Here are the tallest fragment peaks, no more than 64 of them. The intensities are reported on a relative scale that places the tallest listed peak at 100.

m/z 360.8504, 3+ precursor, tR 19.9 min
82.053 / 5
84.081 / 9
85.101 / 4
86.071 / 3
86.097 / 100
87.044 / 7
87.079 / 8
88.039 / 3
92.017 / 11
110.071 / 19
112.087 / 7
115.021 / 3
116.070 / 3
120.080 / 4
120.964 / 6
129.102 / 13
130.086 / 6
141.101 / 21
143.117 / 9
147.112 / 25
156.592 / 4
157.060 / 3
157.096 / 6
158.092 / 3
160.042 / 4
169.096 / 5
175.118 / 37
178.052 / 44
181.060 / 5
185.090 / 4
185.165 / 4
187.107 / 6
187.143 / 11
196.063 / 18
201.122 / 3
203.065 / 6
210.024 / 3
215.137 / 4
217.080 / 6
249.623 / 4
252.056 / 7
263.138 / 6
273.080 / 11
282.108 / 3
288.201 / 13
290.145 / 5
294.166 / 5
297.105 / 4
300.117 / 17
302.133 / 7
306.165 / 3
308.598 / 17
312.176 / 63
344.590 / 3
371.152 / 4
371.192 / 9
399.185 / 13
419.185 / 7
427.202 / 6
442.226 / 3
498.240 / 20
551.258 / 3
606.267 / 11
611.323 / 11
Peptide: APSDVIADHR - 99%
Formula: C45H73N15O16
Theoretical neutral mass: 1079.5360 Da
Matched intensity: 53%
Taxon: Nitrospira moscoviensis
Measured neutral mass: 1079.529 Da
Order not fixed by the main ion series: A1-P2, S3-D4
Interpreted peaks: 86.097 (immonium L/I), 88.039 (immonium D), 110.071 (immonium H), 112.087 (immonium R-NH3), 141.101 (a2), 156.592 (y2^2+), 157.096 (int. PS-CO), 158.092 (y1-NH3), 169.096 (b2), 175.118 (y1), 185.090 (int. PS), 203.065 (int. SD), 249.623 (y4^2+), 282.108 (int. PSD-H2O), 294.166 (y2-H2O), 300.117 (int. PSD), 302.133 (int. SDV), 306.165 (y5^2+), 312.176 (y2), 371.152 (b4), 399.185 (int. PSDV), 427.202 (y3), 498.240 (y4), 611.323 (y5)

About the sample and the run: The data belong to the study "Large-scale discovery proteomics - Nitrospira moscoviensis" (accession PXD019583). The sample analysed here came from Nitrospira moscoviensis. The sample: run type: fraction series; strain: M-1; genome: NZ_CP011801.1; material: cells; medium: NOB mineral salts medium with nitrite; setting: membrane bioreactor, steady state; extract: soluble protein fraction, high pH reversed-phase fractionated; fraction: high pH fraction 2. The digestion used trypsin. Source instrument: Q Exactive.